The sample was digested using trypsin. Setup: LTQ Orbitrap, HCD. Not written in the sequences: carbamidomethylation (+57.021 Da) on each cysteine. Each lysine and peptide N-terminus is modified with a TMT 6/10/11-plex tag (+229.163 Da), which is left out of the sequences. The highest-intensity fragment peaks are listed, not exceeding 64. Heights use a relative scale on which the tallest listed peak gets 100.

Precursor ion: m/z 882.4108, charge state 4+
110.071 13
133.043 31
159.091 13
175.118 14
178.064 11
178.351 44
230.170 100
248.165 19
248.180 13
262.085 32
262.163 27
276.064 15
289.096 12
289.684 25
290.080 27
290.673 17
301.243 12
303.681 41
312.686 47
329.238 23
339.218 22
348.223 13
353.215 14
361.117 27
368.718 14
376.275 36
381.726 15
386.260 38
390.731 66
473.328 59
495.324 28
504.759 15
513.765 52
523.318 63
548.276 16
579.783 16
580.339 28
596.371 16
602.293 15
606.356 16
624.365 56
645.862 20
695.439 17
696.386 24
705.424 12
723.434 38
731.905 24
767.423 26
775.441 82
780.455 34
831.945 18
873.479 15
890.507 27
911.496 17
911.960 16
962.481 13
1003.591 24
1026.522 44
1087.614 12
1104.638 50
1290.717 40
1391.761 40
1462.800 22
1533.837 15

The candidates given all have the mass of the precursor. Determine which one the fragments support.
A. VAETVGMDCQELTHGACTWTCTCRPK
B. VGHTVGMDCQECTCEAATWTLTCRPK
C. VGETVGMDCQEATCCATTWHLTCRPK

Answer B: VGHTVGMDCQECTCEAATWTLTCRPK.

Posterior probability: 0.99
Annotated peaks:
110.07	imm(H)
133.04	imm(C(cam))
159.09	imm(W)
230.17	intact tag
262.09	internal CT
262.16	b3^2+
276.06	internal DC
289.10	internal CQ
290.08	internal EC
301.24	a1
303.68	b4-H2O^2+
312.69	b4^2+
329.24	b1
353.22	b5-H2O^2+
361.12	internal CEA
376.28	y1
381.73	b6-H2O^2+
386.26	b2
390.73	b6^2+
473.33	y2
495.32	a3
504.76	b8-H2O^2+
513.77	b8^2+
523.32	b3
596.37	a4
606.36	b4-H2O
624.37	b4
645.86	y8^2+
695.44	a5
696.39	y9^2+
705.42	b5-H2O
723.43	b5
731.91	y10^2+
767.42	y11^2+
780.46	b6
831.95	y12^2+
873.48	y5-NH3
890.51	y5
911.50	b7
911.96	y13^2+
962.48	y14^2+
1003.59	y6
1026.52	b8
1087.61	y7-NH3
1104.64	y7
1290.72	y8
1391.76	y9
1462.80	y10
1533.84	y11